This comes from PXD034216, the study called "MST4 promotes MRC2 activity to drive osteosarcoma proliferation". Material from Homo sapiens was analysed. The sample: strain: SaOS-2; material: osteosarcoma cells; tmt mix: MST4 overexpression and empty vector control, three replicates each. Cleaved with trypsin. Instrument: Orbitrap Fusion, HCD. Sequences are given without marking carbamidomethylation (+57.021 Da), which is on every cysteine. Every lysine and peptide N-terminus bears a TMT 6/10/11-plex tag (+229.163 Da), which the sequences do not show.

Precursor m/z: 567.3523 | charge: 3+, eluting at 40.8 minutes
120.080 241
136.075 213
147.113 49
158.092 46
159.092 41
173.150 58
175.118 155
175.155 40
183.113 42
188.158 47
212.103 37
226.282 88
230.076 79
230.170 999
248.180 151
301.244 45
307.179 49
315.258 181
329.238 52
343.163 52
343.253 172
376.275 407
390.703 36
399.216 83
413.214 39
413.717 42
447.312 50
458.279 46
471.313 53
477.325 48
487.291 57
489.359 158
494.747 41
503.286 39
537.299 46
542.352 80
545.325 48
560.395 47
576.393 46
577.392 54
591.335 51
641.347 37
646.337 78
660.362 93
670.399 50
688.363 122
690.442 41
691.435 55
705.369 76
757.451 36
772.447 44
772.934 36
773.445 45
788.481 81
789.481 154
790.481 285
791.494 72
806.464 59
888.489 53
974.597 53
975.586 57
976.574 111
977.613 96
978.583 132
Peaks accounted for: y1 +K 376.28; y2 +L 489.36; b1 +V 329.24; b3 +AA 471.31; b4 +A 542.35; a1 301.24; intact tag 230.17
Peptide candidates:
1) VAAAQSQVQVLK (0.90)
Mods: only the fixed ones; Theoretical neutral mass: 1699.0398 Da; Error: -2.8 ppm; Explained intensity: 29%; Bond coverage: 5 of 11; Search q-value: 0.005